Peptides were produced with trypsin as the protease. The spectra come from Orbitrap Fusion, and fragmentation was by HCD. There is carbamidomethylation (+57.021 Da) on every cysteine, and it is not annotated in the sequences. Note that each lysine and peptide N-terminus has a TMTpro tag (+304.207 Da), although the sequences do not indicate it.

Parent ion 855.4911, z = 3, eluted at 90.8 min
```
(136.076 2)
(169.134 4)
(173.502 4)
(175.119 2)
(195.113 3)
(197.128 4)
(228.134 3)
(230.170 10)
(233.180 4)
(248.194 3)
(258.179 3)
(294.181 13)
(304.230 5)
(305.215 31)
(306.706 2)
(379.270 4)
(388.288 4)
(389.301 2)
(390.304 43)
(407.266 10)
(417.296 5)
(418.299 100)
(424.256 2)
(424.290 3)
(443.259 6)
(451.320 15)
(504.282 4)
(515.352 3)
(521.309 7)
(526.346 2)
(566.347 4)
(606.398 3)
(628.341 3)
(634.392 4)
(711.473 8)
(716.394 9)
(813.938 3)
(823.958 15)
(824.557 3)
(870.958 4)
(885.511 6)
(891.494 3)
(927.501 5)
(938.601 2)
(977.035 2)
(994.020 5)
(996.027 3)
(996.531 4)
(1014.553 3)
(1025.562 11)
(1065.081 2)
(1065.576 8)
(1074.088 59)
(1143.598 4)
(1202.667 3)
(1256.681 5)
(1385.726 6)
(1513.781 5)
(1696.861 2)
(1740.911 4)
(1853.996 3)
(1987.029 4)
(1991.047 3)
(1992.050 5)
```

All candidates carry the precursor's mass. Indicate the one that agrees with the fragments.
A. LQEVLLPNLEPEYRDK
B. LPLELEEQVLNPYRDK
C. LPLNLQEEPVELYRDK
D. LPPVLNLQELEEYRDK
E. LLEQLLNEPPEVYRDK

D: LPPVLNLQELEEYRDK. Matched b and y ions per candidate: 7 for A, 9 for B, 8 for C, 22 for D and 6 for E.

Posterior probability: 0.99
Peak identities: 418.299 [b1]; 1074.088 [y15++]; 390.304 [a1]; 305.215 [cleaved tag]; 451.320 [y1]; 294.181 [int PPV]; 1025.562 [y14++]; 407.266 [int PPVL]; 716.394 [y15+++]; 711.473 [b4]; 1065.576 [y15-NH3++]; 521.309 [int PPVLN]; 885.511 [y4]; 443.259 [y4++]; 1385.726 [y8]; 927.501 [y12++]; 1256.681 [y7]; 1513.781 [y9]; 566.347 [y2]; 169.134 [int PV-CO]; 1740.911 [y11]; 197.128 [int PV]; 634.392 [int PPVLNL]; 870.958 [y11++]; 1143.598 [y6]; 1014.553 [y5]; 1853.996 [y12]; 195.113 [int PP]; 515.352 [b2]; 228.134 [int LN]; 824.557 [b5]; 813.938 [y10++]; 136.076 [immonium Y]; 1065.081 [y15-H2O++]; 977.035 [y13++]; 938.601 [b6]; 424.256 [int PVLN]